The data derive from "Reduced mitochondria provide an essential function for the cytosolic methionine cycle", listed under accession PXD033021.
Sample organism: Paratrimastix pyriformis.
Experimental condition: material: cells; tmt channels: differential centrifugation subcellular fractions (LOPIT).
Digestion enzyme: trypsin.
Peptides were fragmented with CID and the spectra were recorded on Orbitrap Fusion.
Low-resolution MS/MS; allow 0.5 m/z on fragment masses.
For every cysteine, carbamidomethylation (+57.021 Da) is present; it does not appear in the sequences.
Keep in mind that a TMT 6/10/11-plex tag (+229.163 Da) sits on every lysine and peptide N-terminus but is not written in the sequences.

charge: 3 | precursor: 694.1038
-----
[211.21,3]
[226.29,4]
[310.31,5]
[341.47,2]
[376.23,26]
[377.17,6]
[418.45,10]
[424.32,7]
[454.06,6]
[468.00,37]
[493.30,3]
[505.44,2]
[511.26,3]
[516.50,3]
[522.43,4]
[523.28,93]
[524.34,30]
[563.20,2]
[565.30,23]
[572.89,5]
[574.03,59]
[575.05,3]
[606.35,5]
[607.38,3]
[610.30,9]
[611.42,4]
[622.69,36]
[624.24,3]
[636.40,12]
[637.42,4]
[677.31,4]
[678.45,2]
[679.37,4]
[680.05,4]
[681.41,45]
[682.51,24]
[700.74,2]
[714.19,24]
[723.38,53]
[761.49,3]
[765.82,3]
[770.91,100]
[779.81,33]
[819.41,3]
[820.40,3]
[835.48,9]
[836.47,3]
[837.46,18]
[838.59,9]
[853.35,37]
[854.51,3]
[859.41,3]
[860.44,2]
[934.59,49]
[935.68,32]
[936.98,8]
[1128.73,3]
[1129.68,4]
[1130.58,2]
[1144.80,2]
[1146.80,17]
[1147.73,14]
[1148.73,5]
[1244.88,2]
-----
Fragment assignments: 376.23: y1, 377.17: y1 13C, 418.45: b7^2, 468.00: b8^2, 493.30: b3-H2O, 511.26: b3, 523.28: y2, 524.34: y2 13C, 565.30: y8-NH3^2 or y8-H2O^2, 572.89: b10^2, 574.03: y8^2, 610.30: b4, 611.42: b4 13C, 622.69: b11^2, 636.40: y3, 637.42: y3 13C, 679.37: b12^2, 681.41: b5, 682.51: b5 13C, 714.19: b13-H2O^2, 723.38: y4, 779.81: b14^2, 819.41: y5-H2O, 820.40: y5-NH3, 835.48: b7, 836.47: b7 13C, 837.46: y5, 838.59: y5 13C, 853.35: b15^2, 934.59: b8, 935.68: b8 13C, 1129.68: y8-NH3, 1130.58: y8-NH3 13C, 1144.80: b10, 1146.80: y8, 1147.73: y8 13C
Putative peptide: APLVAPGVPLVNSLFK
Est. probability: 99%
Precursor error: +1.6 ppm; Cleavages seen: 11 of 15; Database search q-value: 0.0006; Source protein: inositol-3-phosphate synthase (PAPYR_1227, A0ABQ8USF5); Species: Paratrimastix pyriformis; Precursor neutral mass: 2079.290 Da; Order taken from the database: A1-L3, P6-G7, P9-L10